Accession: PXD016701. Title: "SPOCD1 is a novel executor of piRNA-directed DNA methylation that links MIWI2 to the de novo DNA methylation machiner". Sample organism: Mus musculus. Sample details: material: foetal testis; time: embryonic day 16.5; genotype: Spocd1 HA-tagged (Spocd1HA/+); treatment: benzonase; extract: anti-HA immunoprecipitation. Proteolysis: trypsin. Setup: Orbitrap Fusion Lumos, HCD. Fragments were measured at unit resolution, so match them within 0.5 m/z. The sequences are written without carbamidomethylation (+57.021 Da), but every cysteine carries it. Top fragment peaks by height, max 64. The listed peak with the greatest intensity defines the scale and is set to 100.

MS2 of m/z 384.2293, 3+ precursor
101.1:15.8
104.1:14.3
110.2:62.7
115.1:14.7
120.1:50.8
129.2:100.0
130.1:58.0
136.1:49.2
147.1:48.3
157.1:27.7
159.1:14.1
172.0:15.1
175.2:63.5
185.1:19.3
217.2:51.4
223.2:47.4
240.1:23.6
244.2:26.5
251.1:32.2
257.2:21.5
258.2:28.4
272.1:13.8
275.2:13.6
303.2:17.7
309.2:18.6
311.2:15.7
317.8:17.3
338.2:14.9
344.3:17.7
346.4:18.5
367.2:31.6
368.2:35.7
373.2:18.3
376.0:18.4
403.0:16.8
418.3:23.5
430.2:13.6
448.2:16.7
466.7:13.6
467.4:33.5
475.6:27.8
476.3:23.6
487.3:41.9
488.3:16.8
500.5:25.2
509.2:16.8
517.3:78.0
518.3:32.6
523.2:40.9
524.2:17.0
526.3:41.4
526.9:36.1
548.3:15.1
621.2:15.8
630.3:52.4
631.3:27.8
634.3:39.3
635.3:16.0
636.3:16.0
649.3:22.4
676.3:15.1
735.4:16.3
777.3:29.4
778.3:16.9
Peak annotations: {"175.2": "y1 +R", "487.3": "y4 +LKA", "244.2": "y4^2", "634.3": "y5 +F", "317.8": "y5^2", "735.4": "y6 +T", "368.2": "y6^2", "517.3": "b4", "777.3": "b6 +FL", "157.1": "y1-18", "101.1": "a1", "120.1": "imm(F)", "159.1": "imm(W)", "488.3": "y4+i", "518.3": "b4+i", "635.3": "y5+i", "778.3": "b6+i"}
Candidate sequences:
* KWTTFLKAR (99%)
PTMs: none; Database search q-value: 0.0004; Order taken from the database: K1-T3, K7-A8